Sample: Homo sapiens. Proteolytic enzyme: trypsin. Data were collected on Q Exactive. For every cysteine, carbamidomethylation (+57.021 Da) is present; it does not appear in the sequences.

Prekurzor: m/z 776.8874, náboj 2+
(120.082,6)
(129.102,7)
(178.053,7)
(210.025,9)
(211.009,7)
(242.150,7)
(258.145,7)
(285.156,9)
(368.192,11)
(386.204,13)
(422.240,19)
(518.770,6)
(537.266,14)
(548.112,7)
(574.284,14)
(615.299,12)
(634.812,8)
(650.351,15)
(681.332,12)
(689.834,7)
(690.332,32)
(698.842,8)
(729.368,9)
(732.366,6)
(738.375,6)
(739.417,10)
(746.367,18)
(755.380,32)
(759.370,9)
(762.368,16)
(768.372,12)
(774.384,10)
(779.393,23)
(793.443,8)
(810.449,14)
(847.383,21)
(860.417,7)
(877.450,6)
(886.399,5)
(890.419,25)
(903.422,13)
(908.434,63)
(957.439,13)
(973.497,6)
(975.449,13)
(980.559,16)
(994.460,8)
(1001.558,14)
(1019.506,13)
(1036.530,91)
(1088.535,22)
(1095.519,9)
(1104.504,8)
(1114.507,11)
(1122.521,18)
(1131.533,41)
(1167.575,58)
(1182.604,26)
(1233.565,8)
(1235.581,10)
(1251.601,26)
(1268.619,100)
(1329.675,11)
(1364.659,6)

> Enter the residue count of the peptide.
Its length is 12 residues.

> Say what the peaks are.
Imm-F at 120.082, a1 at 129.102, y2-NH3 at 258.145, b2 at 285.156, b3-H2O at 368.192, b3 at 386.204, y3 at 422.240, y8++ at 518.770, y4 at 537.266, y10++ at 634.812, y5 at 650.351, y11-H2O++ at 689.834, y11-NH3++ at 690.332, y11++ at 698.842, y6-NH3 at 762.368, prec-NH3++ at 768.372, b6 at 774.384, y6 at 779.393, b7-NH3 at 886.399, y7-H2O at 890.419, b7 at 903.422, y7 at 908.434, y8-NH3 at 1019.506, y8 at 1036.530, b9-NH3 at 1114.507, b9 at 1131.533, y9 at 1167.575, y10-NH3 at 1251.601, y10 at 1268.619

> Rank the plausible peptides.
[Carbamyl]-LQTMKEELDFQK (confidence 0.90)

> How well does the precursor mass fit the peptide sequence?
Taking 776.8874 as the calculated m/z, the error equals 0.0 ppm.

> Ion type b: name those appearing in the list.
b2, b3, b6, b7 and b9.

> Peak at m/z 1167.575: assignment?
m/z 1167.575 is identified as y9, representing the last 9 residues (MKEELDFQK), charge 1+.